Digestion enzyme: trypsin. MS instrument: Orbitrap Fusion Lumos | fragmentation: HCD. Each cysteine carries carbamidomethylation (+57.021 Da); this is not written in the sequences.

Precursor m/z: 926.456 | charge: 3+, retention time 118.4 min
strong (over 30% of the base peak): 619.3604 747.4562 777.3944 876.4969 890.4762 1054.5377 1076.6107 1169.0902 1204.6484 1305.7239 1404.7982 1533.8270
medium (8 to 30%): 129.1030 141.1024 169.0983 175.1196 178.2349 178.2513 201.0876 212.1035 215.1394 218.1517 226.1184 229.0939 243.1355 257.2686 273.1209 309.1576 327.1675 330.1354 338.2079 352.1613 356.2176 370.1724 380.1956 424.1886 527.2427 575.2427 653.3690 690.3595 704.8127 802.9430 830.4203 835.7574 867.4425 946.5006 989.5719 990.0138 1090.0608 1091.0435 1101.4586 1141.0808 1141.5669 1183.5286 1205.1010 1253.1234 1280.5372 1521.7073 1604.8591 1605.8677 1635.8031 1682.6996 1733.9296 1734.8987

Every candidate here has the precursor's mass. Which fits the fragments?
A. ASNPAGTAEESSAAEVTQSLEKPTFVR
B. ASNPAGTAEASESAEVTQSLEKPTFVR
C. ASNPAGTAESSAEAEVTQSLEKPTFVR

Best fit: C

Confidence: 99%
What each peak is:
- 141.10: internal PA-CO
- 169.10: internal PA
- 175.12: y(1)
- 201.09: internal AE
- 212.10: internal NP
- 215.14: internal LE-CO
- 226.12: internal PAG
- 243.14: internal LE
- 273.12: b(3)
- 327.17: internal PAGT
- 352.16: b(4)-H2O
- 370.17: b(4)
- 424.19: b(5)-NH3
- 619.36: y(5)
- 653.37: y(11)^2
- 747.46: y(6)
- 802.94: y(14)^2
- 835.76: y(24)^3
- 867.44: y(15)^2
- 876.50: y(7)
- 946.50: y(17)^2
- 989.57: y(8)
- 990.01: y(18)^2
- 1054.54: y(19)^2
- 1076.61: y(9)
- 1090.06: y(20)^2
- 1169.09: y(22)^2
- 1204.65: y(10)
- 1253.12: y(24)^2
- 1305.72: y(11)
- 1404.80: y(12)
- 1533.83: y(13)
- 1604.86: y(14)
- 1605.87: y(14)+i
- 1733.93: y(15)